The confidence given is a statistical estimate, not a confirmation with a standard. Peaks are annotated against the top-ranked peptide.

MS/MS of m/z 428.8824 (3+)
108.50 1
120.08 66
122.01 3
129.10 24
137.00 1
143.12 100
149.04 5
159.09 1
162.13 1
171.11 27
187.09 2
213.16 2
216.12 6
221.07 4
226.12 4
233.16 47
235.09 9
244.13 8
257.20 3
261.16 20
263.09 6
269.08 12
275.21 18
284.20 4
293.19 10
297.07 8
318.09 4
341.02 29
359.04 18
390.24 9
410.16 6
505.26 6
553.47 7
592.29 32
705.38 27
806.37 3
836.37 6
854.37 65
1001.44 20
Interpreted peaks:
* 275.21 = y(2) +KK
* 390.24 = y(3) +D
* 505.26 = y(4) +D
* 592.29 = y(5) +S
* 705.38 = y(6) +L
* 854.37 = y(7) +C[Methylthio]
* 1001.44 = y(8) +F
* 171.11 = b(2) +AV
* 284.20 = b(3) +L
* 129.10 = y(1)-H2O
* 257.20 = y(2)-H2O
* 244.13 = y(4)-H2O 2+
* 836.37 = y(7)-H2O
* 143.12 = a(2)
* 213.16 = int(VL)
* 233.16 = int(LF-CO)
* 261.16 = int(LF)
* 263.09 = int(C[Methylthio]L)
* 269.08 = int(FC[Methylthio]-CO)
* 297.07 = int(FC[Methylthio])
* 318.09 = int(SDD)
* 410.16 = int(LFC[Methylthio])
* 120.08 = F immonium
Top hit: AVLFC[Methylthio]LSDDKK - almost certain
PTMs: methylthio (MMTS) blocking on C5
Molecular formula: C56H93N13O17S2
Calculated monoisotopic mass: 1283.6254 Da
Precursor mass error: -0.0 ppm
Observed mass: 1283.625 Da
Order taken from the database: A1-V2

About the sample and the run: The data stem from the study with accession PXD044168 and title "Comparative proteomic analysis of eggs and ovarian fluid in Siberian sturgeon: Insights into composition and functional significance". The sample originates from Acipenser baerii. The protease here was trypsin. Instrument used: Orbitrap Exploris 480.